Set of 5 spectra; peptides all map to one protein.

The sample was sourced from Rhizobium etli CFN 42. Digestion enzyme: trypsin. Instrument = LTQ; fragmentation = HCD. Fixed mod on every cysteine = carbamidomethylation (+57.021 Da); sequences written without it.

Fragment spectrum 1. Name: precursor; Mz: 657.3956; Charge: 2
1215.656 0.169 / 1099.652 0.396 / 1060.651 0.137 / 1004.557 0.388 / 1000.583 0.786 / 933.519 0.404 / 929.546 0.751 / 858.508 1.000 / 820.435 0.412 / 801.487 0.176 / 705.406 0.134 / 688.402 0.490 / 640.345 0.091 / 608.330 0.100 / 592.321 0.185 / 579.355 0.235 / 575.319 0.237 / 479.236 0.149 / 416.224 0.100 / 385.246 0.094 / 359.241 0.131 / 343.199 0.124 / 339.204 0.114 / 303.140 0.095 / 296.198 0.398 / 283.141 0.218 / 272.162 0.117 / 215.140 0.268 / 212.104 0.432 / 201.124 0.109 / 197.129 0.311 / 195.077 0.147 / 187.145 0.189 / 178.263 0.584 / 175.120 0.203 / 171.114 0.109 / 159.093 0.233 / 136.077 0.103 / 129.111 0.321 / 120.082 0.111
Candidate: ITVAAGILTDLAR (0.99)
Ion assignments: 171.114: internal VA, 175.120: y1, 187.145: a2, 197.129: b2-H2O, 201.124: internal TV, 215.140: b2, 272.162: internal TVA, 296.198: b3-H2O, 343.199: internal TVAA, 359.241: y3, 385.246: b4, 575.319: y5, 688.402: y6, 801.487: y7, 858.508: y8, 929.546: y9, 1000.583: y10, 1099.652: y11

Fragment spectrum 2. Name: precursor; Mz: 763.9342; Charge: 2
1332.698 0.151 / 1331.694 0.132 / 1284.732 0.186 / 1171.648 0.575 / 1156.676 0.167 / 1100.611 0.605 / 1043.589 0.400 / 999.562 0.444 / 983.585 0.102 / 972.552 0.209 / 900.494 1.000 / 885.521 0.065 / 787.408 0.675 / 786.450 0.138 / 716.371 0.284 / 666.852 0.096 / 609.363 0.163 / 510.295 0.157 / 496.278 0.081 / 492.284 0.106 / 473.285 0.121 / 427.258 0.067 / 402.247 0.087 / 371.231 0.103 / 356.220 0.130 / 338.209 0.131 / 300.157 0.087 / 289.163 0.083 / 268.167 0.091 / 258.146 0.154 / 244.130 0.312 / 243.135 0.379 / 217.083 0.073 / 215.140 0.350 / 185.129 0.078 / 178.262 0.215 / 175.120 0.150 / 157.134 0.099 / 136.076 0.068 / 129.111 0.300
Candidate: EIIATVLANEAINR (0.99)
Ion assignments: 157.134: internal IA-CO, 175.120: y1, 185.129: internal IA, 215.140: a2, 243.135: b2, 289.163: y2, 338.209: b3-H2O, 356.220: b3, 402.247: y3, 427.258: b4, 473.285: y4, 510.295: b5-H2O, 609.363: b6-H2O, 716.371: y6, 787.408: y7, 900.494: y8, 999.562: y9, 1100.611: y10, 1171.648: y11, 1284.732: y12

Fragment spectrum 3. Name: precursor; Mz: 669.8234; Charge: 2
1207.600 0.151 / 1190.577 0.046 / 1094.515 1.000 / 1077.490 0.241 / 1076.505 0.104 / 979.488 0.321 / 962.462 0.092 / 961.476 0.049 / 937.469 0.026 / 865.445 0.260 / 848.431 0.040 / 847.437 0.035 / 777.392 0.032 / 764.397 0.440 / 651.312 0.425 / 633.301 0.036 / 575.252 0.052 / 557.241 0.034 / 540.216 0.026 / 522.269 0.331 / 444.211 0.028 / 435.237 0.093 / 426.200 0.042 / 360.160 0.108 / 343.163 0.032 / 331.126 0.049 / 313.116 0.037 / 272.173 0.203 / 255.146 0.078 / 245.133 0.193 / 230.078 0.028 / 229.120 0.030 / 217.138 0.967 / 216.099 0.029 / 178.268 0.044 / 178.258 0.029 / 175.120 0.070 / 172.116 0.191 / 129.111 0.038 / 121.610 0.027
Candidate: MLDNTLESYPR (0.99)
Ion assignments: 175.120: y1, 216.099: internal NT, 217.138: a2, 229.120: internal LD, 230.078: internal DN, 245.133: b2, 255.146: y2-NH3, 272.173: y2, 313.116: internal DNT-H2O, 331.126: internal DNT, 343.163: internal LDN, 360.160: b3, 435.237: y3, 444.211: internal LDNT, 522.269: y4, 557.241: b5-H2O, 575.252: b5, 633.301: y5-H2O, 651.312: y5, 764.397: y6, 847.437: y7-H2O, 865.445: y7, 961.476: y8-H2O, 962.462: y8-NH3, 979.488: y8, 1076.505: y9-H2O, 1077.490: y9-NH3, 1094.515: y9, 1190.577: y10-NH3, 1207.600: y10

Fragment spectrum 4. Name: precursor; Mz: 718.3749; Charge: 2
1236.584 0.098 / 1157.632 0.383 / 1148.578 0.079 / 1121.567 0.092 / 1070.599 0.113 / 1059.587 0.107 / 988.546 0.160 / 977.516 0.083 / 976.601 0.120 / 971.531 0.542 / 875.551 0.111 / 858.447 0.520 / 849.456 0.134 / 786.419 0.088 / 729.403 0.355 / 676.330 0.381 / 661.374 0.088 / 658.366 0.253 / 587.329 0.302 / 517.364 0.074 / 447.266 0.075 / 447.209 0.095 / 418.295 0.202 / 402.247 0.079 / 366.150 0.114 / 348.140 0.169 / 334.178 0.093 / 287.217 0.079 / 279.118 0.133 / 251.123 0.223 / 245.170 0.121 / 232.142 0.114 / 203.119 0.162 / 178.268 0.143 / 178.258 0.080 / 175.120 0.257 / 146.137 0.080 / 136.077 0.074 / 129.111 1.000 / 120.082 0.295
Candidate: FMSVLEAAGQLNR (0.99)
Ion assignments: 120.082: imm(F), 175.120: y1, 251.123: a2, 279.118: b2, 348.140: b3-H2O, 366.150: b3, 402.247: y3, 447.209: b4-H2O, 587.329: y5, 658.366: y6, 729.403: y7, 858.447: y8, 971.531: y9, 1070.599: y10, 1157.632: y11

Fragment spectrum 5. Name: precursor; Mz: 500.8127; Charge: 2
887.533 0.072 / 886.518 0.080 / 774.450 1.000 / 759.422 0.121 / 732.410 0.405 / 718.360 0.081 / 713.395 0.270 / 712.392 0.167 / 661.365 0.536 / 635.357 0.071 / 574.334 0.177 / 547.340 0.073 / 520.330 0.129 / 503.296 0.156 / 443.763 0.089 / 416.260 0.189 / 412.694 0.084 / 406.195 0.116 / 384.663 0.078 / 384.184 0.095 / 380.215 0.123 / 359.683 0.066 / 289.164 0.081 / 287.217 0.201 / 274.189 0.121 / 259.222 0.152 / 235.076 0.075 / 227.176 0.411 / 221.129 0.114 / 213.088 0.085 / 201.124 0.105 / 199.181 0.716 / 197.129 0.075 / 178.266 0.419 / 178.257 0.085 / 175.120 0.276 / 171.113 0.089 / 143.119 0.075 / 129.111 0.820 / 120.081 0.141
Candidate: LILSAGLSAR (0.99)
Ion assignments: 143.119: internal GL-CO, 171.113: internal GL, 175.120: y1, 199.181: a2, 201.124: internal LS, 227.176: b2, 503.296: y5, 574.334: y6, 661.365: y7, 774.450: y8, 887.533: y9

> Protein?
NAD-specific glutamate dehydrogenase protein (RHE_CH04105, Q2K2T8).